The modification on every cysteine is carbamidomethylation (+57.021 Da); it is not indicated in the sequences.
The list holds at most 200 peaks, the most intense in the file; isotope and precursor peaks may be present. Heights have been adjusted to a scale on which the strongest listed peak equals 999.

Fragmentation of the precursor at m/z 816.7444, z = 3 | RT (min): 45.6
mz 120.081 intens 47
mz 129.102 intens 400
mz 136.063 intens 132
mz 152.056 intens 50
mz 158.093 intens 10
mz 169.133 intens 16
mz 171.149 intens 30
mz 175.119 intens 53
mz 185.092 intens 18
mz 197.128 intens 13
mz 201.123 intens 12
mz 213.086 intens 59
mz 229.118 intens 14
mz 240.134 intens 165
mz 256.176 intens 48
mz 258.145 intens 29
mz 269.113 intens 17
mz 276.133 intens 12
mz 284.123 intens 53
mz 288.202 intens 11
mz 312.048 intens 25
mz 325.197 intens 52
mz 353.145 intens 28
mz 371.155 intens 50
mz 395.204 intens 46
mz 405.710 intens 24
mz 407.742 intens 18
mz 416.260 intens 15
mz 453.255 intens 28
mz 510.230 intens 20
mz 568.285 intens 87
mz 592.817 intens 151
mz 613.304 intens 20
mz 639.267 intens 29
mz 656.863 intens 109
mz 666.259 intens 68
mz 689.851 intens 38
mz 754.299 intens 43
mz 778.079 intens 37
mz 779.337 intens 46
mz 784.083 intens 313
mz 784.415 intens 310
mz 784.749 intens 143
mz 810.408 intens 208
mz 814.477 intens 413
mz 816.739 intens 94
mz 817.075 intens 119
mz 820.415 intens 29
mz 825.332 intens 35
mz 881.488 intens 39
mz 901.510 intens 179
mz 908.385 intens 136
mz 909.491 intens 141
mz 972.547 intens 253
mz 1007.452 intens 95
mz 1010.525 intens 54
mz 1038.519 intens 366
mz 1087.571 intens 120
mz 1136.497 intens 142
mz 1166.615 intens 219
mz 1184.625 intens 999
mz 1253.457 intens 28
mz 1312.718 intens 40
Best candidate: RVS[+79.9663]QDLEVEKPDASPTSLQLR (99%)
Mods: phosphorylation on S3
Elemental formula: C100H171N30O39P
Calculated mass: 2447.2057 Da
Precursor mass error: +2.3 ppm
Backbone bonds with an ion: 14 of 20
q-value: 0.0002
Protein match: SAM and SH3 domain-containing protein 1 (SASH1, O94885)
Location: 88-108
Neutral mass: 2447.211 Da
Order not fixed by the main ion series: R1-V2, S3-D5, P15-L18
Marked peaks: b2-NH3^2 120.081, y1-NH3 158.093, y1 175.119, int. SP 185.092, int. SL 201.123, int. PD 213.086, int. DL 229.118, int. EK-H2O 240.134, b2 256.176, int. EK 258.145, int. PDA 284.123, y2 288.202, b3-H3PO4 325.197, int. PDAS 371.155, b7-H3PO4^2 405.710, y7^2 407.742, y3 416.260, b4-H3PO4 453.255, b5-H3PO4 568.285, y11^2 592.817, y12^2 656.863, b5 666.259, b12-H3PO4^2 689.851, b6 779.337, prec-H3PO4^3 784.083, prec-H3PO4^3 isotope 784.415, prec-H3PO4^3 2nd isotope 784.749, b7-H3PO4 810.408, y7 814.477, prec^3 816.739, prec^3 isotope 817.075, y8 901.510, b7 908.385, y9 972.547, b8 1007.452, b9-H3PO4 1038.519, y10 1087.571, b9 1136.497, b10-H3PO4 1166.615, y11 1184.625, y12 1312.718

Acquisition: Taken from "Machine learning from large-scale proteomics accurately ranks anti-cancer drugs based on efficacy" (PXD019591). The sample is from Homo sapiens. The sample: material: cancer cell line. Cleaved with trypsin. The mass spectrometer was Q Exactive Plus.